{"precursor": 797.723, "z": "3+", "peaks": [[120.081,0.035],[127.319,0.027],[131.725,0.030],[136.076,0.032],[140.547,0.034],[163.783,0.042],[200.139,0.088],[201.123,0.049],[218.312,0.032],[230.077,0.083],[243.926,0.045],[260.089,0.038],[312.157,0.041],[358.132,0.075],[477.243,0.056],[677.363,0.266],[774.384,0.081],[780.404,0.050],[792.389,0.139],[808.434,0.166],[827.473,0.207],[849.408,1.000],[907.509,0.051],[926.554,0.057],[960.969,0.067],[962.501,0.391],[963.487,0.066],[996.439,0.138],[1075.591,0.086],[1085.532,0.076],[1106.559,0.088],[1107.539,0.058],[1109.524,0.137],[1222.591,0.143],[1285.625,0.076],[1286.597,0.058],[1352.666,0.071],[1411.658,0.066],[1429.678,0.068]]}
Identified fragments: immonium F (120.081); internal SL (201.123); b2 (230.077); internal GDS (260.089); internal PVD (312.157); b3 (358.132); y4 (477.243); y6 (677.363); b6 (774.384); y7 (792.389); y8 (849.408); y18++ (960.969); y9 (962.501); b9 (1085.532); y11 (1106.559); b11 (1285.625); b13-H2O (1411.658); b13 (1429.678)
Peptide matches:
* DNQLFRPVDAEGSLGDSLSQSR [very strong]
Mods: none
Calculated mass: 2390.1462 Da
Intensity explained: 62%
Bond coverage: 11 of 21
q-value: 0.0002
Source protein: Protein sprint isoform X1 (LOC113495606, A0A7E5VPG1)
Protein positions: 18-39
Taxon: Trichoplusia ni

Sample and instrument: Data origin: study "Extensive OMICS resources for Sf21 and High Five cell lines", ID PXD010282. Species in the dataset: Spodoptera frugiperda and Trichoplusia ni. Sample details: strain: High Five; material: cells; extract: tryptic peptides, high pH reversed-phase prefractionated; method: MaxQuant Andromeda peak list, HCD FTMS. Digestion protease: trypsin. Fragments with a clear isotope pattern were recalculated as singly charged ions.